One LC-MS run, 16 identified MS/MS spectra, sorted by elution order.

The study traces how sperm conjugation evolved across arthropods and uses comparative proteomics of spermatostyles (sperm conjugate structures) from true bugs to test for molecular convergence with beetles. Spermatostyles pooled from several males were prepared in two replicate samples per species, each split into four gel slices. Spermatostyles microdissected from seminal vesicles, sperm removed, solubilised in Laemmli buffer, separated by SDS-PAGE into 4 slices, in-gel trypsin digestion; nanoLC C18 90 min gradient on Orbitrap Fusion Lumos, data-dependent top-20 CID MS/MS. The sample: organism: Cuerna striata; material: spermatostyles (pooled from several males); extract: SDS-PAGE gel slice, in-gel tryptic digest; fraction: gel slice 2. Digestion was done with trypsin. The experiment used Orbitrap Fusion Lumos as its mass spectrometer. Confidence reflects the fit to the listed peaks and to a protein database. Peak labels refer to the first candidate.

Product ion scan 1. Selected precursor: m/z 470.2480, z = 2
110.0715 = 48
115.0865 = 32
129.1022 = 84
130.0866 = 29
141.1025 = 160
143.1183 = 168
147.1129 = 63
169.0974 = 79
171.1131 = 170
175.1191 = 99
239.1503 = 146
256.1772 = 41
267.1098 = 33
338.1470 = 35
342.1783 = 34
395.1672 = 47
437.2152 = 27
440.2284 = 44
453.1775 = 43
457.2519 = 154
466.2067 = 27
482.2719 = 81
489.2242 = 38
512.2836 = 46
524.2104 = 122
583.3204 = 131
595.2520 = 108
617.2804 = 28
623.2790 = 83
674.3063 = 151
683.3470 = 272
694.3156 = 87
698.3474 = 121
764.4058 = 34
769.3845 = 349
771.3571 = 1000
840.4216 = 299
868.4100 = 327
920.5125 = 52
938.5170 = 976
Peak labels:
mz,ion
110.0715,immonium H
129.1022,y1-H2O+
130.0866,y1-NH3+
143.1183,a2+
147.1129,y1+
171.1131,b2+
338.1470,int. AHE
395.1672,int. ADAH
437.2152,int. AHEV
512.2836,y4+
583.3204,y5+
694.3156,b7+
698.3474,y6+
769.3845,y7+
840.4216,y8+
Best hit: VAADAHEVK (0.99)
Protein: Dynein regulatory complex protein 1 (g.11809, A0A1B6H2U9)
Likely co-fragmented peptide: APPGQGC(cam)PR, charge 2, m/z 470.23; its peaks: b2+ 169.0974, y1+ 175.1191, y4+ 489.2242, y5+ 617.2804, y6+ 674.3063, y7+ 771.3571, y8+ 868.4100

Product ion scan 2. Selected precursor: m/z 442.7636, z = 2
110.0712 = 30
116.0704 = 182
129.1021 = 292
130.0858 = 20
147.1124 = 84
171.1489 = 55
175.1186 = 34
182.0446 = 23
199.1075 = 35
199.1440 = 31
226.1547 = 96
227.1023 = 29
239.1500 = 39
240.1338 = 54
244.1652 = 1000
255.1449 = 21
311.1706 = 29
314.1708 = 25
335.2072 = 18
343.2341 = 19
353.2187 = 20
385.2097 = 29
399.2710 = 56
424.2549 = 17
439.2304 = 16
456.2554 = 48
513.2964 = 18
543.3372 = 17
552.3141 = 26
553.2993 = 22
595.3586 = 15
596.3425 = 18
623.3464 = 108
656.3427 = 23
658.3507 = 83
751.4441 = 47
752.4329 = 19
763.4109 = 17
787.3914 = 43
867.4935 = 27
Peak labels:
mz,ion
116.0704,y1+
226.1547,y2-H2O+
239.1500,b2-H2O+
240.1338,b2-NH3+
244.1652,y2+
314.1708,int. LEA
353.2187,b3-NH3+
385.2097,int. LEAA
552.3141,b5-H2O+
553.2993,b5-NH3+
623.3464,b6-H2O+
751.4441,b7-H2O+
752.4329,b7-NH3+
Best hit: QKLEAAKP (0.90)
Protein: Fibrous sheath-interacting protein 2 (g.27574, A0A1B6EJS3)

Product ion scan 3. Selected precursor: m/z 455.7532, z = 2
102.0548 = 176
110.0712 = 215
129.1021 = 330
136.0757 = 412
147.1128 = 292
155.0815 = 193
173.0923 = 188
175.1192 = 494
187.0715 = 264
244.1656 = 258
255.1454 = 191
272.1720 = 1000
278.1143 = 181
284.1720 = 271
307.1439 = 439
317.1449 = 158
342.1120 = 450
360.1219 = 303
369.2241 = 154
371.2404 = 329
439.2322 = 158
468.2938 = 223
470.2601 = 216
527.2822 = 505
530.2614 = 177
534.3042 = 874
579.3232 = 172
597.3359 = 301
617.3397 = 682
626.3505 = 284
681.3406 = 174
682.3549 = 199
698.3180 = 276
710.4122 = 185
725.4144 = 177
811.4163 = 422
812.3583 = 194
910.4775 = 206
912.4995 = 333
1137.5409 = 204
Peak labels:
mz,ion
102.0548,a1+
110.0712,immonium H
129.1021,y1-H2O+
147.1128,y1+
173.0923,a2+
284.1720,y2+
468.2938,y4+
579.3232,y5-H2O+
597.3359,y5+
Best hit: EALEALHK (0.99)
Protein: V-type proton ATPase subunit D (g.34683, A0A1B6FD11)
Likely co-fragmented peptide: GEVVGPPEK, charge 2, m/z 456.25; its peaks: b2+ 187.0715, y4+ 470.2601, y5+ 527.2822, y6+ 626.3505, y7+ 725.4144

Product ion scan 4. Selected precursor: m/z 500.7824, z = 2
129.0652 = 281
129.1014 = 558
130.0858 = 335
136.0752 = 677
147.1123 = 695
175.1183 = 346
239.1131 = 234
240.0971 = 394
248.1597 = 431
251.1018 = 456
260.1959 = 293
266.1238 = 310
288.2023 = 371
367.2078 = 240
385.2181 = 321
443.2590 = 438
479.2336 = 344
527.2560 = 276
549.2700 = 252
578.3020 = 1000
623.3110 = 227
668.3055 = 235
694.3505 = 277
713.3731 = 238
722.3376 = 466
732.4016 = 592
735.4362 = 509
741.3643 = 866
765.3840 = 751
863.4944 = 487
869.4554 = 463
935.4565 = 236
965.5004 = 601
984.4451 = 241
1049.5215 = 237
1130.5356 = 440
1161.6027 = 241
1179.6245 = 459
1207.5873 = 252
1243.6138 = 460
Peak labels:
mz,ion
129.1014,y1-H2O+
130.0858,y1-NH3+
136.0752,immonium Y
147.1123,y1+
260.1959,y2+
266.1238,b2+
479.2336,b4+
578.3020,b5+
713.3731,a6+
735.4362,y6+
741.3643,b6+
863.4944,y7+
Best hit: HQVNVYLK (0.99)
Protein: Dynein heavy chain tail domain-containing protein (g.7483, A0A1B6F4I7)
Likely co-fragmented peptide: QQLM(ox)NHSFIHTK, charge 3, m/z 500.59; its peaks: y2+ 248.1597, y3+ 385.2181, y6+ 732.4016, y7+ 869.4554, y9+ 1130.5356, y10+ 1243.6138

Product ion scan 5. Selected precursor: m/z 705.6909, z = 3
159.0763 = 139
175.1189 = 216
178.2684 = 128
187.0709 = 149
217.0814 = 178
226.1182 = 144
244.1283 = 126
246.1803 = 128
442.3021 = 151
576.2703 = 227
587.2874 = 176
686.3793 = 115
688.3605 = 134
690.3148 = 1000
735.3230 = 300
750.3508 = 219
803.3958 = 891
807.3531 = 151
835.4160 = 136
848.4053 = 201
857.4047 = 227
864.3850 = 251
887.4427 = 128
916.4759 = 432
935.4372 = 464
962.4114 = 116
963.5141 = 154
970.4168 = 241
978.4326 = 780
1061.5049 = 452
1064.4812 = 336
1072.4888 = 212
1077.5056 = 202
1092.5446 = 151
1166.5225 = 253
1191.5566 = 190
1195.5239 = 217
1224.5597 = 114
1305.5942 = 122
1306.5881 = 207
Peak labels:
mz,ion
175.1189,y1+
587.2874,y5+
750.3508,y6+
864.3850,y7+
978.4326,y8+
1077.5056,y9+
1191.5566,y10+
1305.5942,y11+
Best hit: VDKPLSAVNNVNNYSHSTR (0.90)
Protein: Band 7 domain-containing protein (g.41049, A0A1B6GIR5)
Likely co-fragmented peptide: SEMESLSQETDR, charge 2, m/z 706.30; its peaks: b2+ 217.0814, y6+ 735.3230, y7+ 848.4053, y8+ 935.4372, y9+ 1064.4812, y10+ 1195.5239

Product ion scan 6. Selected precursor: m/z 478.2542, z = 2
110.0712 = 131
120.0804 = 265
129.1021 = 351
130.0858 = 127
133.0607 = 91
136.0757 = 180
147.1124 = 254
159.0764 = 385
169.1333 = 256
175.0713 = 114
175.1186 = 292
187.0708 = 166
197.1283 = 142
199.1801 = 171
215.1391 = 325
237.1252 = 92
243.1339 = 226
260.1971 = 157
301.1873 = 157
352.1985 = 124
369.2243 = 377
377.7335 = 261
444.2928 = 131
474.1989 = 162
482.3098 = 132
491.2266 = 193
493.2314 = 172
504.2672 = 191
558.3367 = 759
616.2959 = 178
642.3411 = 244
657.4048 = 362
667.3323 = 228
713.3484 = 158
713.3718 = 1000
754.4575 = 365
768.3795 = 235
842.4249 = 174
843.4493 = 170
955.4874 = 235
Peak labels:
mz,ion
175.1186,y1+
215.1391,a2+
243.1339,b2+
352.1985,y3-NH3+
369.2243,y3+
474.1989,b4+
482.3098,y4+
642.3411,y5+
713.3718,y6+
842.4249,y7+
Best hit: LEAC(cam)LPPR (0.99)
Protein: Chaperone DnaJ C-terminal domain-containing protein (g.7601, A0A1B6F892)

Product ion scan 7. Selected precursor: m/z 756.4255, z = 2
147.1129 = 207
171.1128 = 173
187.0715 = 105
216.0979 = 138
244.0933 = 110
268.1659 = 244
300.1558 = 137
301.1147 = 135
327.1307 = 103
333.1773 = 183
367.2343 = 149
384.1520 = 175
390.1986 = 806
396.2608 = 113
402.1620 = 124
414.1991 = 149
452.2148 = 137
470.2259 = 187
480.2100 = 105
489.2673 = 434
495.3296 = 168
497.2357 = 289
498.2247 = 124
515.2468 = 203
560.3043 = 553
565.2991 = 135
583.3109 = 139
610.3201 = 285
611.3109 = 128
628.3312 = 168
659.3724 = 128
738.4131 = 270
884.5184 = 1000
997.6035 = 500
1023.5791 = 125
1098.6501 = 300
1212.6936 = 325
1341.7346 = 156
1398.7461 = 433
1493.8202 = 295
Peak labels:
mz,ion
147.1129,y1+
171.1128,b2+
187.0715,int. GE
216.0979,int. NT
244.0933,int. EN
268.1659,int. PVA
300.1558,b3+
301.1147,int. GEN
333.1773,y3+
367.2343,int. PVAV
390.1986,y4+
396.2608,int. KPVA
402.1620,int. GENT
414.1991,b4+
489.2673,y5+
497.2357,b5-H2O+
498.2247,b5-NH3+
515.2468,b5+
560.3043,y6+
610.3201,b6-H2O+
628.3312,b6+
659.3724,y7+
738.4131,b7-H2O+
884.5184,y9+
997.6035,y10+
1023.5791,b10+
1098.6501,y11+
1212.6936,y12+
1341.7346,y13+
Best hit: LGENTLKPVAVGGEK (0.98)
Protein: DUF4795 domain-containing protein (g.27942, A0A1B6GVF0)

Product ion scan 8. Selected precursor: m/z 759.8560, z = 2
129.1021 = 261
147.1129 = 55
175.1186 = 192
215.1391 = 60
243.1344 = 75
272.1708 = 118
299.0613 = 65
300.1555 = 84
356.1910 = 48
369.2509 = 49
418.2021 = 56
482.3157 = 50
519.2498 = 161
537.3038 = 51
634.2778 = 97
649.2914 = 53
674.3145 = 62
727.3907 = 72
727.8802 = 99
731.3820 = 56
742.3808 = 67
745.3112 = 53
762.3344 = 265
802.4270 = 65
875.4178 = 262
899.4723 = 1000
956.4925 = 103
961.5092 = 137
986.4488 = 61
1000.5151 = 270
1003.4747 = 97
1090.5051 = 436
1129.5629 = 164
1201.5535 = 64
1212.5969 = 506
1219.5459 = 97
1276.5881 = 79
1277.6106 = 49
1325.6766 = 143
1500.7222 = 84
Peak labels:
mz,ion
175.1186,y1+
300.1555,b3+
418.2021,y3+
519.2498,y4+
634.2778,y5+
745.3112,y6-NH3+
762.3344,y6+
875.4178,y7+
986.4488,y8-NH3+
1003.4747,y8+
1090.5051,y9+
1219.5459,y10+
Best hit: ADLESQLQDTQDR (0.99)
Protein: Myosin motor domain-containing protein (g.42334, A0A1B6FBJ2)
Likely co-fragmented peptide: KLM(ox)ETPANLMTPR, charge 2, m/z 759.39; its peaks: y2+ 272.1708, y6+ 731.3820, y8+ 899.4723, y9+ 1000.5151, y10+ 1129.5629, y11+ 1276.5881

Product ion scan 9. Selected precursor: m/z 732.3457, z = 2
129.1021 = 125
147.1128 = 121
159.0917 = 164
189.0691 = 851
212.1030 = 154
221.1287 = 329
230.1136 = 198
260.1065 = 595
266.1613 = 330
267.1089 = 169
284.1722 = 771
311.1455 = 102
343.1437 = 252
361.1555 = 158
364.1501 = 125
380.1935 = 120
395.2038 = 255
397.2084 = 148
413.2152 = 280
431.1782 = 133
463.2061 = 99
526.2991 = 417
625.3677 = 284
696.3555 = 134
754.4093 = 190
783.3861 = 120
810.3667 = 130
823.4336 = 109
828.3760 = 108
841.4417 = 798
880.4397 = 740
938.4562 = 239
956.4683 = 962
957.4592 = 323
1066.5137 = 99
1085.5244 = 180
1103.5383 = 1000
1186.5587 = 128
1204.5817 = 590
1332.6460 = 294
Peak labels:
mz,ion
129.1021,y1-H2O+
147.1128,y1+
189.0691,b2+
212.1030,int. GAT-H2O
230.1136,int. GAT
260.1065,b3+
266.1613,y2-H2O+
267.1089,int. EH
284.1722,y2+
343.1437,b4-H2O+
361.1555,b4+
364.1501,int. TFD
380.1935,int. LEH
395.2038,y3-H2O+
413.2152,y3+
431.1782,int. DSEV
526.2991,y4+
625.3677,y5+
754.4093,y6+
823.4336,y7-H2O+
841.4417,y7+
938.4562,y8-H2O+
956.4683,y8+
1085.5244,y9-H2O+
1103.5383,y9+
1204.5817,y10+
1332.6460,y12+
Best hit: MGATFDSEVLEHK (0.99)
Protein: Uncharacterized protein (g.19952, A0A1B6GMB1)

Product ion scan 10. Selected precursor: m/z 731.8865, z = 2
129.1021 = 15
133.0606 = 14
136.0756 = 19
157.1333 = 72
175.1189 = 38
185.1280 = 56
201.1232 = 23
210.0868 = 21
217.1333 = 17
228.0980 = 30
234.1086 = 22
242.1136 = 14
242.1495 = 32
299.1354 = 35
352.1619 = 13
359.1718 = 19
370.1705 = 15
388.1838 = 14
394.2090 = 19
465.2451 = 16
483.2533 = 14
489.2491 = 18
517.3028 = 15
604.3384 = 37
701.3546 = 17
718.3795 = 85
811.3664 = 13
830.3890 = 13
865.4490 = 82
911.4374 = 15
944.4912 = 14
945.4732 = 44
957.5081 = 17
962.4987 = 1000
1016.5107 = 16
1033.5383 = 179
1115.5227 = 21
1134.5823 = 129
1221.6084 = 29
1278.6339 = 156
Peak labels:
mz,ion
157.1333,a2+
175.1189,y1+
185.1280,b2+
242.1495,b3+
359.1718,int. PFN
483.2533,b6-H2O+
517.3028,y4+
604.3384,y5+
701.3546,y6-NH3+
718.3795,y6+
865.4490,y7+
944.4912,y8-H2O+
945.4732,y8-NH3+
962.4987,y8+
1016.5107,y9-NH3+
1033.5383,y9+
1134.5823,y10+
1221.6084,y11+
1278.6339,y12+
Best hit: ALGSTAPFNSTQIR (0.99)

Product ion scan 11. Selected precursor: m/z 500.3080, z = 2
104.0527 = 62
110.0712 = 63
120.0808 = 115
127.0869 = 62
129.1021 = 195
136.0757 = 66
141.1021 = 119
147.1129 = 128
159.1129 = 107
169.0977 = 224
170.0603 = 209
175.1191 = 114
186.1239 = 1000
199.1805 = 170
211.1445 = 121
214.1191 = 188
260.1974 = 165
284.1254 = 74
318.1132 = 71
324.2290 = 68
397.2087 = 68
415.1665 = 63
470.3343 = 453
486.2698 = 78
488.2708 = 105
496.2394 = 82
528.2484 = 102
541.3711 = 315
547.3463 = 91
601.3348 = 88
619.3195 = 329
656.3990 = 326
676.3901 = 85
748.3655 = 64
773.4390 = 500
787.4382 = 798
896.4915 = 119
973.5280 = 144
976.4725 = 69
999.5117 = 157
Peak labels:
mz,ion
129.1021,y1-H2O+
147.1129,y1+
199.1805,a2+
260.1974,y2+
324.2290,b3+
547.3463,y5+
676.3901,y6+
773.4390,y7+
Best hit: ILPESISLK (0.99)
Protein: Peptidase M13 N-terminal domain-containing protein (g.9674, A0A1B6ELR3)
Likely co-fragmented peptide: NVMDAPLLK, charge 2, m/z 500.78; its peaks: b2+ 214.1191, y4+ 470.3343, y5+ 541.3711, y6+ 656.3990, y7+ 787.4382

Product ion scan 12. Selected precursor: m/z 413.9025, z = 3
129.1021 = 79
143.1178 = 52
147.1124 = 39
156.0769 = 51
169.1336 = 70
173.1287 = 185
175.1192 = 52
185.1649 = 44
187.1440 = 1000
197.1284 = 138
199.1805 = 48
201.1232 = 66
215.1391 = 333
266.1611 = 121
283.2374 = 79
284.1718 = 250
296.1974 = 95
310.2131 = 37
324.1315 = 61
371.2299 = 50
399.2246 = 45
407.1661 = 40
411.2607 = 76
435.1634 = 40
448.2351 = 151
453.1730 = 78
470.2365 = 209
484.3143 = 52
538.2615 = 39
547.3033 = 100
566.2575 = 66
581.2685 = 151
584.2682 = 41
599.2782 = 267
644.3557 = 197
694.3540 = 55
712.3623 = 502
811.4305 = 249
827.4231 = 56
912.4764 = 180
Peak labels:
mz,ion
129.1021,y1-H2O+
147.1124,y1+
173.1287,int. TV-CO
187.1440,a2+
197.1284,b2-H2O+
201.1232,int. TV
215.1391,b2+
266.1611,y2-H2O+
284.1718,y2+
310.2131,b3-H2O+
324.1315,int. GEH
399.2246,int. VLEG
411.2607,b4-H2O+
453.1730,int. EGEH
470.2365,y4+
547.3033,b10++
581.2685,y5-H2O+
599.2782,y5+
694.3540,y6-H2O+
712.3623,y6+
811.4305,y7+
912.4764,y8+
Best hit: TLLTVLEGEHK (0.99)
Protein: CASC1 C-terminal domain-containing protein (g.5123, A0A1B6FPG4)

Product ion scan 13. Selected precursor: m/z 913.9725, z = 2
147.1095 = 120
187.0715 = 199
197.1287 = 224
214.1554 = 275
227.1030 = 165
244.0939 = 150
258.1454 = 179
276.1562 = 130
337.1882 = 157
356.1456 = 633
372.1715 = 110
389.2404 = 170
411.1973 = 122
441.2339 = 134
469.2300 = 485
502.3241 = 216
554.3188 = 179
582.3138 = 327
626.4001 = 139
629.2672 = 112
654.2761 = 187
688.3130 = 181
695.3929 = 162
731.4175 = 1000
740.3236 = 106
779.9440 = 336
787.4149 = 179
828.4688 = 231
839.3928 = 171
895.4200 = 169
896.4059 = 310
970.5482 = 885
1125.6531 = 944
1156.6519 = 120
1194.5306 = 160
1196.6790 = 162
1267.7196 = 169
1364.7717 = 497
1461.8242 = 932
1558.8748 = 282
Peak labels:
mz,ion
214.1554,a2+
258.1454,y2-H2O+
276.1562,y2+
356.1456,int. PEE
389.2404,y3+
469.2300,int. PEEI
502.3241,y4+
582.3138,int. PEEIL
654.2761,b6-NH3+
740.3236,b7-H2O+
839.3928,b8-H2O+
970.5482,y8+
1156.6519,y10+
1194.5306,b11-H2O+
Best hit: QLGENESVPEEILLEK (0.90)
Protein: Ropporin-1-like protein (g.24510, A0A1B6FFD7)
Likely co-fragmented peptide: ATPPPPAAPMASIPVAAIR, charge 2, m/z 914.51; its peaks: y6+ 626.4001, y11+ 1125.6531, y12+ 1196.6790, y13+ 1267.7196, y14+ 1364.7717, y15+ 1461.8242, y16+ 1558.8748

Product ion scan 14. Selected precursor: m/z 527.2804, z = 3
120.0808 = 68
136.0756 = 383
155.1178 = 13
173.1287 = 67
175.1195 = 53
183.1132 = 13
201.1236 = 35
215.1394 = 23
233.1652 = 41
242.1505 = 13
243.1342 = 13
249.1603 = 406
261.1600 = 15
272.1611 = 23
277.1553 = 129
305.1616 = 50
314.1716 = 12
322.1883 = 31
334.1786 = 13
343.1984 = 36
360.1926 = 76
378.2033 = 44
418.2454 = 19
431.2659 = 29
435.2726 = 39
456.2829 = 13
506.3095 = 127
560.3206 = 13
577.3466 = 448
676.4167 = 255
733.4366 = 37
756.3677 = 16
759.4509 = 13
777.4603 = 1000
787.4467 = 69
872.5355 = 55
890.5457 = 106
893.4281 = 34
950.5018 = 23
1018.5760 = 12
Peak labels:
mz,ion
120.0808,immonium F
136.0756,immonium Y
201.1236,y2-NH3+
233.1652,a2+
261.1600,b2+
756.3677,y6+
893.4281,y7+
Best hit: FLLEALHNFNYAK (0.90)
Protein: Tetratricopeptide repeat protein 29 (g.19467, A0A1B6EWT9)
Likely co-fragmented peptide: YLTVAAIFR, charge 2, m/z 527.31; its peaks: y1+ 175.1195, b2+ 277.1553, y2+ 322.1883, b3+ 378.2033, y3+ 435.2726, y4+ 506.3095, y5+ 577.3466, y6+ 676.4167, y7+ 777.4603, y8+ 890.5457

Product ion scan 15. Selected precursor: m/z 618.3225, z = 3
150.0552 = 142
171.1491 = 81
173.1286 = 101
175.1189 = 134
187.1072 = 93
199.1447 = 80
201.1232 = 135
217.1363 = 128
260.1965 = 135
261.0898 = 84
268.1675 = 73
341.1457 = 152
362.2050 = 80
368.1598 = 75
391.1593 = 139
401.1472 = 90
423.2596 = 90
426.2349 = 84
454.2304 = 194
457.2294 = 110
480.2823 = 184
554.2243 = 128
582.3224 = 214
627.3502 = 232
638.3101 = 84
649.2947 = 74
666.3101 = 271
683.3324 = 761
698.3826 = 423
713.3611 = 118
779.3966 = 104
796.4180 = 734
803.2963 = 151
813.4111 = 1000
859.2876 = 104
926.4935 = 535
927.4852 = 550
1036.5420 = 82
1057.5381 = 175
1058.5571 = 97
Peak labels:
mz,ion
187.1072,a2+
260.1965,y2+
341.1457,int. PEN
368.1598,int. FGY
391.1593,int. DAFG
423.2596,y3+
454.2304,int. PENI
480.2823,y4+
627.3502,y5+
666.3101,b6-NH3+
683.3324,b6+
698.3826,y6+
779.3966,b7-NH3+
796.4180,b7+
813.4111,y7+
926.4935,y8+
1057.5381,y9+
Best hit: DVKPENIMIDAFGYIK (0.99)
Protein: cAMP-dependent protein kinase (g.17449, A0A1B6FWJ8)

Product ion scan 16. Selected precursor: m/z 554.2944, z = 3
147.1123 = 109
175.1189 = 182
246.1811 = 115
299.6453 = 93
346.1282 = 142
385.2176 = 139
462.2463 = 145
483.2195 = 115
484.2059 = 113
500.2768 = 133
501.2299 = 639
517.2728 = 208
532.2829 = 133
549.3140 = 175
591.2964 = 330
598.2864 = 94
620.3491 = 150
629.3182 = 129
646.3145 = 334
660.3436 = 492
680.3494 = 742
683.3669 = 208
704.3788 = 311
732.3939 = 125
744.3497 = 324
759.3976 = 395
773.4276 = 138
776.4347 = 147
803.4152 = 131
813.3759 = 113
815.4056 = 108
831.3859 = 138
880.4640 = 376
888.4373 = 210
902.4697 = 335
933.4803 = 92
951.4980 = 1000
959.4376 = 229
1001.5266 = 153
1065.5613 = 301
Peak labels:
mz,ion
175.1189,y1+
385.2176,b3+
517.2728,y4+
532.2829,b4+
646.3145,y5+
660.3436,b5+
759.3976,y6+
773.4276,b6+
888.4373,y7+
902.4697,b7+
1001.5266,y8+
Best hit: RLDFQLELENVER (0.99)
Protein: ATP synthase subunit b (g.19717, A0A1B6FY04)
Likely co-fragmented peptide: TRLEEDSQLTEDVK, charge 3, m/z 554.94; its peaks: y1+ 147.1123, y2+ 246.1811, y5+ 591.2964, b5+ 629.3182, y6+ 704.3788, b6+ 744.3497, b7+ 831.3859, b8+ 959.4376